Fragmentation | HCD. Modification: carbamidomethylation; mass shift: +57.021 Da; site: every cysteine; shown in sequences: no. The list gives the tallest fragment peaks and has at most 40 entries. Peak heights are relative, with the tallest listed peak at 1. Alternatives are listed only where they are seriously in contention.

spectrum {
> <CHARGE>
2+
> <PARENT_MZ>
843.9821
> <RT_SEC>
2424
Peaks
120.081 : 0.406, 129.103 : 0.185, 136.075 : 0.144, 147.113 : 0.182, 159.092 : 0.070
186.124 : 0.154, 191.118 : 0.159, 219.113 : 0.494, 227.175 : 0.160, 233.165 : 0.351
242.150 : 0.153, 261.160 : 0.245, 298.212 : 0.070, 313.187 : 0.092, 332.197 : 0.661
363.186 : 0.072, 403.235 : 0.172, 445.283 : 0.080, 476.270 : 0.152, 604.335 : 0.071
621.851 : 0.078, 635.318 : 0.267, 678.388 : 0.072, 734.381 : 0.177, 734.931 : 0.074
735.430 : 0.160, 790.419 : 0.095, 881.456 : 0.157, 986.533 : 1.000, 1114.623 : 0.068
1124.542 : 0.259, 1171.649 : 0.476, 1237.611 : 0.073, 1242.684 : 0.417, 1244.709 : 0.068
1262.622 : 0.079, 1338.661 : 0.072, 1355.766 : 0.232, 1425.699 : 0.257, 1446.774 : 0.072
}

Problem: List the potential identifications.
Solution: FALLAGKPVWQLSEK 0.99

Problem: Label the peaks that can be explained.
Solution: 147.11 -> y1, 363.19 -> y3, 476.27 -> y4, 604.34 -> y5, 790.42 -> y6, 986.53 -> y8, 1114.62 -> y9, 1171.65 -> y10, 1242.68 -> y11, 621.85 -> y11^2, 1355.77 -> y12, 678.39 -> y12^2, 734.93 -> y13^2, 219.11 -> b2, 332.20 -> b3, 445.28 -> b4, 129.10 -> y1-H2O, 191.12 -> a2, 186.12 -> internal-GK, 227.18 -> internal-LL, 242.15 -> internal-QL, 298.21 -> internal-ALL, 120.08 -> imm. F, 159.09 -> imm. W

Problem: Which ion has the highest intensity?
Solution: The ion at m/z 986.533 is y8, corresponding to the last 8 residues (PVWQLSEK), charge 1+.

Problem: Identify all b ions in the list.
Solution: b2, b3 and b4.

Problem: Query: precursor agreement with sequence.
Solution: Calculation gives m/z 843.9825, hence an error of -0.5 ppm.